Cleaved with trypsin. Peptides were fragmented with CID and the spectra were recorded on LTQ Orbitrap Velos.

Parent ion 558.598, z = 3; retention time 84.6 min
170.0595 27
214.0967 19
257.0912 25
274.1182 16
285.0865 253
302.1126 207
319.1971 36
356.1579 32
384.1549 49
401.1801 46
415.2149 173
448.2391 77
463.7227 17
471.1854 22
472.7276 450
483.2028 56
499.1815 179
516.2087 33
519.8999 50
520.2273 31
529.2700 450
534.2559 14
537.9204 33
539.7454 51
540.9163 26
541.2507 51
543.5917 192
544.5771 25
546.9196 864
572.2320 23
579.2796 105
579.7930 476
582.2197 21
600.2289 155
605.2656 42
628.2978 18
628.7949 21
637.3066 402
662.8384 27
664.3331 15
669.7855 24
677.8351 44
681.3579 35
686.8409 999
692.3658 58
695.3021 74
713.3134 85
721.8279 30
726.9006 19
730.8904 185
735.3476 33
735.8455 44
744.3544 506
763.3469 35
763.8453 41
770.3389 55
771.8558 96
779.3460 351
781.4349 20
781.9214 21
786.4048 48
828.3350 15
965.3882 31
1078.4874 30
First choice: WDVDTLDHLMETAK, probability 0.99
Modified residues: none; Molecular formula: C73H112N18O25S; Share of listed intensity explained: 55%; Backbone bonds with an ion: 11 of 13; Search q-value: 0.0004
Fragment matches: 319.1971 y3, 448.2391 y4, 579.2796 y5, 692.3658 y6, 415.2149 y7++, 472.7276 y8++, 529.2700 y9++, 579.7930 y10++, 637.3066 y11++, 686.8409 y12++, 744.3544 y13++, 302.1126 b2, 401.1801 b3, 516.2087 b4, 463.7227 y8-H2O++, 628.2978 y11-H2O++, 628.7949 y11-NH3++, 677.8351 y12-H2O++, 735.3476 y13-H2O++, 735.8455 y13-NH3++, 274.1182 a2